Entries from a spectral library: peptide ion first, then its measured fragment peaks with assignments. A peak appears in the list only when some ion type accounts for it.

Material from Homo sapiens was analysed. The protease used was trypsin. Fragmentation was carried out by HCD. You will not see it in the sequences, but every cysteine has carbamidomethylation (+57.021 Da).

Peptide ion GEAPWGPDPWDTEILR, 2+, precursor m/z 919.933
- 141.1024 2 <internal AP-CO>
- 159.0768 2 <a2>
- 159.0919 4 <imm(W)>
- 169.0974 2 <internal AP>
- 175.1192 6 <y1>
- 187.0717 9 <b2>
- 213.0873 2 <internal PD>
- 240.0980 1 <b3-H2O>
- 256.1447 15 <internal PW-CO>
- 258.1088 6 <b3>
- 270.1084 2 <internal GPD>
- 284.1396 25 <internal PW>
- 288.2031 4 <y2>
- 341.1611 11 <internal PWG>
- 355.1616 6 <b4>
- 355.1769 2 <internal APW>
- 399.1667 5 <internal DPW>
- 401.2875 4 <y3>
- 412.1976 3 <internal APWG>
- 456.1878 4 <internal WGPD>
- 513.2463 5 <a5>
- 515.2721 3 <y8++>
- 523.2300 2 <b5-H2O>
- 530.3309 2 <y4>
- 541.2414 6 <b5>
- 553.2413 28 <internal PWGPD>
- 570.2678 5 <a6>
- 580.2519 3 <b6-H2O>
- 598.2630 16 <b6>
- 621.3128 3 <y10++>
- 631.3784 13 <y5>
- 649.8233 7 <y11++>
- 742.8635 7 <y12++>
- 746.4052 6 <y6>
- 782.3843 2 <y13-H2O++>
- 782.8862 2 <y13-H2O++ isotope>
- 791.3897 100 <y13++>
- 810.3425 2 <b8>
- 826.9083 27 <y14++>
- 910.9349 2 <precursor-H2O++>
- 932.4860 2 <y7>
- 1029.5378 76 <y8>
- 1144.5651 4 <y9>
- 1241.6179 46 <y10>
- 1298.6393 55 <y11>
- 1484.7183 10 <y12>
- 1581.7715 5 <y13>
Certainty: 90%

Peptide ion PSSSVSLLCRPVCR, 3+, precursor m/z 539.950
- 112.0874 19 <imm(R-NH3)>
- 133.0433 16 <imm(C(cam))>
- 157.0974 46 <a2>
- 158.0927 12 <y1-NH3>
- 167.0816 20 <b2-H2O>
- 175.1193 66 <y1>
- 185.0922 27 <b2>
- 254.1131 12 <b3-H2O>
- 531.2701 37 <y4>
- 580.8065 22 <y9++>
- 630.3405 19 <y10++>
- 673.8531 19 <y11++>
- 708.3593 8 <y12-H2O++>
- 717.3705 59 <y12++>
- 751.8843 16 <y13-H2O++>
- 760.8876 100 <y13++>
- 830.3755 32 <y6-NH3>
- 943.4611 29 <y7-NH3>
- 1056.5441 9 <y8-NH3>
- 1143.5872 23 <y9-NH3>
Certainty: 90%

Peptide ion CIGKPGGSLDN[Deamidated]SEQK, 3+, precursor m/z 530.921
- 101.0716 7 <imm(Q)>
- 102.0557 8 <imm(E)>
- 129.1028 67 <y1-H2O>
- 130.0867 15 <y1-NH3>
- 133.0436 18 <a1>
- 143.1187 8 <internal IG-CO>
- 147.1133 23 <y1>
- 171.1129 5 <internal IG>
- 173.1291 8 <internal SL-CO>
- 183.1137 7 <internal SL-H2O>
- 186.1243 26 <internal GK>
- 201.1238 10 <internal SL>
- 246.1278 100 <y4++>
- 257.1621 5 <y2-H2O>
- 258.1455 10 <y2-NH3>
- 274.1240 9 <b2>
- 275.1726 9 <y2>
- 491.2477 16 <y4>
- 524.9164 7 <precursor-H2O+++>
- 525.2499 8 <precursor-NH3+++>
- 566.7609 47 <y11++>
- 606.2730 22 <y5>
- 659.3198 30 <y13++>
- 715.8583 5 <y14++>
- 716.3596 6 <y14++ isotope>
- 721.3001 24 <y6>
- 739.3643 8 <b8-H2O>
- 1132.5156 14 <y11>
Certainty: 99%

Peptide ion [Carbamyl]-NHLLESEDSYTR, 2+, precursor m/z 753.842
- 223.1540 4 <internal HL-CO>
- 251.1490 7 <internal HL>
- 259.1391 2 <y2-NH3>
- 267.1191 4 <a2>
- 276.1665 2 <y2>
- 278.0876 17 <b2-NH3>
- 295.1142 71 <b2>
- 380.2027 7 <a3>
- 390.1898 2 <b3-H2O>
- 391.1714 19 <b3-NH3>
- 408.1980 42 <b3>
- 504.2552 9 <b4-NH3>
- 521.2814 12 <b4>
- 526.2611 21 <y4>
- 633.3008 4 <b5-NH3>
- 641.2869 8 <y5>
- 650.3253 7 <b5>
- 666.3140 3 <y11-H2O++>
- 675.3183 25 <y11++>
- 737.3615 4 <b6>
- 744.8347 5 <precursor-H2O++>
- 745.3292 39 <precursor-NH3++>
- 770.3302 7 <y6>
- 857.3613 38 <y7>
- 968.3917 7 <y8-H2O>
- 981.4237 2 <b8>
- 986.4032 55 <y8>
- 1081.4741 2 <y9-H2O>
- 1099.4869 100 <y9>
- 1212.5717 41 <y10>
Certainty: 99%